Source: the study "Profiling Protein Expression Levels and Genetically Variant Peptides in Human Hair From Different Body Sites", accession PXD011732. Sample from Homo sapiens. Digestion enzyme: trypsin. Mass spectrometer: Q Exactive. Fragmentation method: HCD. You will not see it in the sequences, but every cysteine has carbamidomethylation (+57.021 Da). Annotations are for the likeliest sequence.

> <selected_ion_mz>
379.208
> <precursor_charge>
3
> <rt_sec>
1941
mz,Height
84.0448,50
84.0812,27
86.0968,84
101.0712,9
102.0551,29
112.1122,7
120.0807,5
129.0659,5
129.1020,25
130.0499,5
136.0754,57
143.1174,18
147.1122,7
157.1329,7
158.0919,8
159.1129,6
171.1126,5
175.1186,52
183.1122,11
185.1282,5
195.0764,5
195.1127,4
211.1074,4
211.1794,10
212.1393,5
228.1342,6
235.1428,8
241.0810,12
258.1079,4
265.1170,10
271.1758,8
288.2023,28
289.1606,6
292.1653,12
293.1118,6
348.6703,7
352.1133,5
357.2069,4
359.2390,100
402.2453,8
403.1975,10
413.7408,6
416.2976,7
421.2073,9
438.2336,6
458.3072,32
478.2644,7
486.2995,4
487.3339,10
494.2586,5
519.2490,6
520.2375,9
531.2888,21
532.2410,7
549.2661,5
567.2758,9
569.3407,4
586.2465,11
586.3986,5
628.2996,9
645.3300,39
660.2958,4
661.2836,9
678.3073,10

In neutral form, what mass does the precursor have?
Multiplying (m/z − 1.00728) by 3 gives a neutral mass of 1134.602 Da.

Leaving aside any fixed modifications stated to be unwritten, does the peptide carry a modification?
Negative.

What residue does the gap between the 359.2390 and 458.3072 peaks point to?
gap=99.0682; residue=valine (V); residue mass=99.0684

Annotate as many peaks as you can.
y1 +R: 175.1186
y2 +L: 288.2023
y3 +A: 359.2390
y4 +V: 458.3072
b2 +KY: 292.1653
b3 +E: 421.2073
b3++: 211.1074
b4 +Q: 549.2661
b5 +E: 678.3073
y1-NH3: 158.0919
y2-NH3: 271.1758
y5-H2O: 569.3407
b3-H2O: 403.1975
b4-NH3: 532.2410
b5-H2O: 660.2958
b5-NH3: 661.2836
int VA-CO: 143.1174
int AL-CO: 157.1329
int VA: 171.1126
int AL: 185.1282
int EQ: 258.1079
int YE-CO: 265.1170
int YE: 293.1118
Imm-E-H2O: 84.0448
Imm-K-NH3: 84.0812
Imm-L/I: 86.0968
Imm-Q: 101.0712
Imm-E: 102.0551
Imm-Y: 136.0754

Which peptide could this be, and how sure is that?
KYEQEVALR (99%)

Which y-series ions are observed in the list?
y1, y2, y3 and y4.

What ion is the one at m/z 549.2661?
The signal at m/z 549.2661 corresponds to b4, namely the first 4 residues (KYEQ), charge 1+.

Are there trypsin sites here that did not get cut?
Yes, 1: after K1.